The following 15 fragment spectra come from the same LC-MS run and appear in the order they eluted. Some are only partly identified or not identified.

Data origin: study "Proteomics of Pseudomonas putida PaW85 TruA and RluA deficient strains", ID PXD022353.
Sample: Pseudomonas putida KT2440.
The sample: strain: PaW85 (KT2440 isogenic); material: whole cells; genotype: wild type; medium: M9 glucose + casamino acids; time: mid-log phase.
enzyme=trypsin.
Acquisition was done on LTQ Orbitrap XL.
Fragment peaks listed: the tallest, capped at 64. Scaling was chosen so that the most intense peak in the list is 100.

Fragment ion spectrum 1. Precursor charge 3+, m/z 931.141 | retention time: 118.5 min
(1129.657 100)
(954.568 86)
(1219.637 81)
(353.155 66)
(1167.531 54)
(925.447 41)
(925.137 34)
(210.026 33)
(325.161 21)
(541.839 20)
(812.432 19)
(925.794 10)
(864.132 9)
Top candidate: AGSHPDNFVLEPEEADKPIKVDQVR with an M+1 precursor
Confidence: tentative
Ions assigned: 954.568 y8; 541.839 y9^2; 812.432 y14^2; 1219.637 y21^2; 353.155 b4; 1167.531 b11; 325.161 a4; 925.137 p-NH3^3

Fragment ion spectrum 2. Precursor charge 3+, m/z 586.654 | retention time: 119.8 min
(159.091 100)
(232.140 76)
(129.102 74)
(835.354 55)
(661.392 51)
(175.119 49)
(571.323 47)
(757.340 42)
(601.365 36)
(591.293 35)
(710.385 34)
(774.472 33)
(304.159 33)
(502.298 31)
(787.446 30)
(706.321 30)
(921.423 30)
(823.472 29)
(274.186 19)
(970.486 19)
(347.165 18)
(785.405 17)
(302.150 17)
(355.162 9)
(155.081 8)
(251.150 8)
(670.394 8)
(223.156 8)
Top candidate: TRAELVDGQWVINGAK with an M+1 precursor
Confidence: leaning
Lower-ranked matches: TRAELVNGEWVINGAK with an M+1 precursor, doubtful
More than one peptide fits the precursor and some of the fragments.
Ions assigned for the first candidate: 502.298 y5; 601.365 y6; 787.446 y7; 571.323 b5; 670.394 b6; 785.405 b7; 970.486 b9; 129.102 y1-H2O; 159.091 immonium W

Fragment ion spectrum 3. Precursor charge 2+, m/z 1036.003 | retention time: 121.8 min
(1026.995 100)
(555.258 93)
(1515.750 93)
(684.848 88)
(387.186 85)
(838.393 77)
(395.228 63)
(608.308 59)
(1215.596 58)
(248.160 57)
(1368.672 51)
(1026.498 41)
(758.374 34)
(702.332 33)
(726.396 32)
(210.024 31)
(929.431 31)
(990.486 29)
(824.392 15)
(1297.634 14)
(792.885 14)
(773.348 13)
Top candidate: VLGHYRPQSC(cam)VAFC(cam)FTK with an M+1 precursor
Confidence: fairly confident
From protein: ATP-dependent RNA helicase, specific for 23S rRNA (dbpA, Q88D75)
Location: 238-254
Order not fixed by the main ion series: V1-L2, G3-R6, P7-V11, T16-K17
Ions assigned: 248.160 y2; 395.228 y3; 555.258 y4; 702.332 y5; 929.431 y15^2; 726.396 b6; 1297.634 b11; 1368.672 b12; 684.848 b12^2; 1515.750 b13; 758.374 b13^2; 838.393 b14^2; 1026.498 p-H2O^2; 1026.995 p-NH3^2

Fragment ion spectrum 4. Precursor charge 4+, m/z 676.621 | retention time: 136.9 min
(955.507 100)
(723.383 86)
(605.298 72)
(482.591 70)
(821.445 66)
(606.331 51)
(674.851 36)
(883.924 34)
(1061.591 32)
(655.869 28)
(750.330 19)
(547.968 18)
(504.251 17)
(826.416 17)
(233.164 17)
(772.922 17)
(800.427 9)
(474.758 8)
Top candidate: VINIHHSFLPSFVGAKPYHQAALR with an M+1 precursor
Confidence: fairly confident
From protein: Formyltetrahydrofolate deformylase (purU-II, Q88N49)
Location: 187-210
Order not fixed by the main ion series: V1-F8, S11-F12, G14-K16, P17-R24
Ions assigned: 955.507 y8; 606.331 y11^2; 655.869 y12^2; 772.922 y14^2; 821.445 y15^2; 547.968 y15^3; 474.758 b8^2; 1061.591 b9

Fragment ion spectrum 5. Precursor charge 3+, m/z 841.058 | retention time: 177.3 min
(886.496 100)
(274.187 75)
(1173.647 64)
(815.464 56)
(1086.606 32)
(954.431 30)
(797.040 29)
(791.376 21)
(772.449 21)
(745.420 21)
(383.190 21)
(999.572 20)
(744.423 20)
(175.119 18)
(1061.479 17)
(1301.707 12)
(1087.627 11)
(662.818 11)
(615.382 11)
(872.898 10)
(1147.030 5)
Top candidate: MPGLDVYYAADGC(cam)FEDKAQTLR with an M+1 precursor
Confidence: fairly confident
From protein: Lipopolysaccharide glucosyltransferase I (waaG, Q88QZ1)
Location: 90-111
Order not fixed by the main ion series: P2-L4, D5-V6, Y8-D11, G12-L21
Ions assigned: 175.119 y1; 662.818 y11^2; 872.898 y15^2; 954.431 y16^2; 1061.479 y18^2; 797.040 y21^3

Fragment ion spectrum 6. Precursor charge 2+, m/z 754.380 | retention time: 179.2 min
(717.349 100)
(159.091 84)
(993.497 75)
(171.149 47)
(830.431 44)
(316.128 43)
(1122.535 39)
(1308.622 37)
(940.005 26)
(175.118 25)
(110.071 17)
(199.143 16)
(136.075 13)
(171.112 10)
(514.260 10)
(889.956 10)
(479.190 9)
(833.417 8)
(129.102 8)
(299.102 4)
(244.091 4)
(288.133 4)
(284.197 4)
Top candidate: VVWEYLGEEINR with an M+1 precursor
Confidence: confident
From protein: Transcriptional regulator, Cro/CI family (PP_0497, Q88QJ4)
Location: 220-231
Order not fixed by the main ion series: G7-N11
Ions assigned: 175.118 y1; 717.349 y6; 830.431 y7; 993.497 y8; 1122.535 y9; 1308.622 y10; 199.143 b2; 514.260 b4; 171.149 a2; 171.112 internal LG; 288.133 internal WE-CO; 316.128 internal WE; 479.190 internal WEY; 136.075 immonium Y; 159.091 immonium W

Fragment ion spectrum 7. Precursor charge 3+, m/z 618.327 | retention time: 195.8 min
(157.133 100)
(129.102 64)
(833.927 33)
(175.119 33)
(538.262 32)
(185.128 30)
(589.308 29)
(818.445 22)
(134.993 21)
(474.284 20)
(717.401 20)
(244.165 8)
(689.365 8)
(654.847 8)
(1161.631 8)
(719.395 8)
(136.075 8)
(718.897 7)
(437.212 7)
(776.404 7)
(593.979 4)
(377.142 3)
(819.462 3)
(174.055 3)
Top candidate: ALDDKFTELTKDWLR with an M+2 precursor
Confidence: confident
From protein: DNA helicase-related protein (PP_3691, Q88GN0)
Location: 1470-1484
Order not fixed by the main ion series: T7-L9, W13-L14
Ions assigned: 175.119 y1; 474.284 y3; 589.308 y4; 717.401 y5; 818.445 y6; 1161.631 y9; 654.847 y10^2; 718.897 y11^2; 776.404 y12^2; 833.927 y13^2; 593.979 y14^3; 185.128 b2; 157.133 a2; 719.395 y11^2 13C

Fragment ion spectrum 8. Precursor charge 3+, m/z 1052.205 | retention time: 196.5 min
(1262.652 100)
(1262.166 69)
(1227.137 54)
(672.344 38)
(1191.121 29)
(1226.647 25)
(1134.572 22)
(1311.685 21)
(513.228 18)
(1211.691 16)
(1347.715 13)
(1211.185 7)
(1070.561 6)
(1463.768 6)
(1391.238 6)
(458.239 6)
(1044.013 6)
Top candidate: EVGSSAVAALEYQGLHGVLAIGSRDPQHYK with an M+2 precursor
Confidence: tentative
Ions assigned: 672.344 y5; 1134.572 y20^2; 1191.121 y21^2; 1226.647 y22^2; 1262.166 y23^2; 1311.685 y24^2; 513.228 b6-H2O

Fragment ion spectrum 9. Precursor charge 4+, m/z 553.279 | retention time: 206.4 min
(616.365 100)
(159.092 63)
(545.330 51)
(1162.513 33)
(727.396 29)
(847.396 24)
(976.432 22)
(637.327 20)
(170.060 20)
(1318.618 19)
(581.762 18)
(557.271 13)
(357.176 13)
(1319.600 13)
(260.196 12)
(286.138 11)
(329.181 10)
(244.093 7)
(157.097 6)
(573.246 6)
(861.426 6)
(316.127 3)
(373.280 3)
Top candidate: GVWEFRLEEGDFQAGDLIK with an M+1 precursor
Confidence: fairly confident
From protein: Large ribosomal subunit protein uL3 (rplC, Q88QN5)
Location: 79-97
Order not fixed by the main ion series: G1-V2, W3-D11, F12-Q13, G15-D16, I18-K19
Ions assigned: 260.196 y2; 373.280 y3; 545.330 y5; 616.365 y6; 157.097 b2; 1318.618 b11; 727.396 y7-NH3; 244.093 internal AGD; 286.138 internal GDL; 316.127 internal WE; 357.176 internal AGDL; 159.092 immonium W

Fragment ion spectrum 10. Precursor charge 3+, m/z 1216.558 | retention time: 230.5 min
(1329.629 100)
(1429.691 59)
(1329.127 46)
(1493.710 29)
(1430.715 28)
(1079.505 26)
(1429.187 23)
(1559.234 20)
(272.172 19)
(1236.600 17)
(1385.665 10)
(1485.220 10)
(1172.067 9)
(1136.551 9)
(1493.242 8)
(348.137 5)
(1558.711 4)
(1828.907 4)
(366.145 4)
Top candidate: MSFYMQSLGEEAIGSGQALALN(deam)RTDMC(cam)FPTYR with an M+2 precursor
Confidence: doubtful
Lower-ranked matches: MSFYMQ(deam)SLGEEAIGSGQALALNRTDMC(cam)FPTYR with an M+2 precursor, doubtful; MSFYMQSLGEEAIGSGQ(deam)ALALNRTDMC(cam)FPTYR with an M+2 precursor, doubtful; MSFYMQSLGEEAIGSGQALALNRTDMC(cam)FPTYR with an M+3 precursor, doubtful
The 1 Da shift has two readings: isotope or deamidation.
Ions assigned for the first candidate: 1136.551 y20^2; 1172.067 y21^2; 1236.600 y22^2; 1329.629 y24^2; 1429.691 y26^2; 1493.710 y27^2; 1559.234 y28^2; 366.145 b3; 1485.220 y27-NH3^2; 348.137 b3-H2O

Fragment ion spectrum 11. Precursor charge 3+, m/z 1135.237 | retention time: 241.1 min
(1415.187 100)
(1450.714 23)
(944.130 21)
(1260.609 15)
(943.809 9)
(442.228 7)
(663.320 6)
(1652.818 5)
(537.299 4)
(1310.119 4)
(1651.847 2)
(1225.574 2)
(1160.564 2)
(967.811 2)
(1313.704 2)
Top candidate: LTSSLAPLVAEAEATHGELFDRLTTDLGC(cam)SAR with an M+2 precursor
Confidence: tentative
Ions assigned: 663.320 y6; 1160.564 y21^2; 1260.609 y23^2; 1310.119 y24^2; 1415.187 y26^2; 1450.714 y27^2

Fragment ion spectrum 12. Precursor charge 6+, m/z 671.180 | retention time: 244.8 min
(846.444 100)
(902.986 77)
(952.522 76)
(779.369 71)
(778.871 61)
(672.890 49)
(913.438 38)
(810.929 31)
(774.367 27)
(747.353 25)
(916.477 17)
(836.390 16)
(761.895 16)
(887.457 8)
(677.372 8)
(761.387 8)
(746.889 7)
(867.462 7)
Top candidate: AVADVIRYEHPQIQAIVVAYLDPDQAGEVLSNFDHK with an M+1 precursor
Confidence: tentative
Ions assigned: 747.353 y6; 778.871 y14^2; 836.390 y15^2; 746.889 b13^2; 810.929 b14^2; 846.444 b15^2; 902.986 b16^2; 952.522 b17^2; 779.369 y14^2 13C

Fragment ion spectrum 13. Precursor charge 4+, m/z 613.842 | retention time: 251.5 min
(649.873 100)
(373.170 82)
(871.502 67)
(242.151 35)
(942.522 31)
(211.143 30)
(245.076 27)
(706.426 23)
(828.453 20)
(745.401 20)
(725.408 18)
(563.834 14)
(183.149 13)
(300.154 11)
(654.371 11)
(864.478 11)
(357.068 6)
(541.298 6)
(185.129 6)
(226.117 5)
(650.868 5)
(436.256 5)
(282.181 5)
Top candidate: LQLADLAADELATALAPLKDRDK with an M+1 precursor
Confidence: fairly confident
From protein: MORN domain protein (PP_0551, Q88QE3)
Location: 493-515
Order not fixed by the main ion series: L1-Q2, L3-D5, D9-E10, A12-T13, A14-L15, P17-K23
Ions assigned: 871.502 y7; 436.256 y7^2; 942.522 y8; 563.834 y10^2; 649.873 y12^2; 706.426 y13^2; 828.453 y15^2; 242.151 b2; 541.298 b5; 654.371 b6; 725.408 b7; 183.149 internal PL-CO; 185.129 internal LA; 211.143 internal PL; 245.076 internal DE; 282.181 internal LAP; 300.154 internal LAD

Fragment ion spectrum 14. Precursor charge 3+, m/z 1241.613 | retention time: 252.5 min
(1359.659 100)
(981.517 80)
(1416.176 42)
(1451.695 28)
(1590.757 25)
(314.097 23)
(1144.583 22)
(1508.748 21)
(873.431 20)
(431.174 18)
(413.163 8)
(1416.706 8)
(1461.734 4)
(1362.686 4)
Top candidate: DESVIYLALPDDDDGKLLGFC(cam)QLYPSYSSLSLK with an M+1 precursor
Confidence: tentative
Ions assigned: 981.517 y9; 1144.583 y10; 1359.659 y24^2; 1416.176 y25^2; 1451.695 y26^2; 431.174 b4; 314.097 b3-H2O; 413.163 b4-H2O; 873.431 b8-H2O

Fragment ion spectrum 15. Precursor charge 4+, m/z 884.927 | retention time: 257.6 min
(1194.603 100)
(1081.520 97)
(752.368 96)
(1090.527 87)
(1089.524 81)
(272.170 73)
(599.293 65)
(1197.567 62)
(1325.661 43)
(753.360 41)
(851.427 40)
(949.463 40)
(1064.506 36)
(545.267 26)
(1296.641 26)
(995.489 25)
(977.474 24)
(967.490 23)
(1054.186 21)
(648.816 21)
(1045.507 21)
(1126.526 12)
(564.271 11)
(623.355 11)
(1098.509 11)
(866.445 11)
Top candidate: SEHWIVVSGMAVVVN(deam)DDQELMLNTNESTFIR with an M+2 precursor
Confidence: leaning
Lower-ranked matches: SEHWIVVSGMAVVVNDDQ(deam)ELMLNTNESTFIR with an M+2 precursor, doubtful; SEHWIVVSGMAVVVNDDQELMLNTNESTFIR with an M+3 precursor, doubtful
The 1 Da shift has two readings: isotope or deamidation.
From protein: Alginate biosynthesis protein AlgA (PP_1776, Q88M00)
Location: 407-437
Ions assigned for the first candidate: 623.355 y5; 866.445 y7; 967.490 y8; 1081.520 y9; 1194.603 y10; 1325.661 y11; 752.368 b6; 851.427 b7; 995.489 b9; 1126.526 b10; 1197.567 b11; 599.293 b11^2; 1296.641 b12; 648.816 b12^2; 949.463 y8-H2O; 1064.506 y9-NH3; 977.474 b9-H2O